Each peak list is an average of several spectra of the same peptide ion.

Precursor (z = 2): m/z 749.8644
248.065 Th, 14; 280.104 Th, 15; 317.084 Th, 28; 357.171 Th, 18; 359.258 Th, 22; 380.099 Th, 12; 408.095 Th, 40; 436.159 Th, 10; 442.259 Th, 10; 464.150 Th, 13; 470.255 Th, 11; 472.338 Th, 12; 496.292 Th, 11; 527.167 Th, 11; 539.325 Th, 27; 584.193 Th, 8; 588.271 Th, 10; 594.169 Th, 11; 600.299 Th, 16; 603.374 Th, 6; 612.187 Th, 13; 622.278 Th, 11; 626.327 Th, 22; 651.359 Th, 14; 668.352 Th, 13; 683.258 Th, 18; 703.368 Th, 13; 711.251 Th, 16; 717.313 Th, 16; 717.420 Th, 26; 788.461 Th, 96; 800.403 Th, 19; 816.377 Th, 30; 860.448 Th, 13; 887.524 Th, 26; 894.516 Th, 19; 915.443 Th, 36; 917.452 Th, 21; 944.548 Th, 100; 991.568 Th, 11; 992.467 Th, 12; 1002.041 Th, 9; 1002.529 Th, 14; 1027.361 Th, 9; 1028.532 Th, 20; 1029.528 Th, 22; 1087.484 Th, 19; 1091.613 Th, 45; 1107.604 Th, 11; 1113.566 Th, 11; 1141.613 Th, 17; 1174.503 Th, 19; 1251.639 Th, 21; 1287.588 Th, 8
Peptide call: SC[+57.0215]C[+57.0215]FGVANMILVK [0.99]
Modified residues: carbamidomethylation on C2 and carbamidomethylation on C3; Monoisotopic mass: 1497.7142 Da; Residues whose order the peaks leave open: S1-C2, L11-K13
Peak assignments:
| m/z | ion |
|---|---|
| 359.258 | y3 |
| 472.338 | y4 |
| 603.374 | y5 |
| 717.420 | y6 |
| 788.461 | y7 |
| 887.524 | y8 |
| 944.548 | y9 |
| 1091.613 | y10 |
| 1251.639 | y11 |
| 626.327 | y11++ |
| 248.065 | b2 |
| 408.095 | b3 |
| 612.187 | b5 |
| 711.251 | b6 |
| 1027.361 | b9 |
| 594.169 | b5-H2O |
| 380.099 | a3 |
| 584.193 | a5 |
| 683.258 | a6 |

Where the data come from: Species of origin: Zea mays. Peptides were fragmented with CID.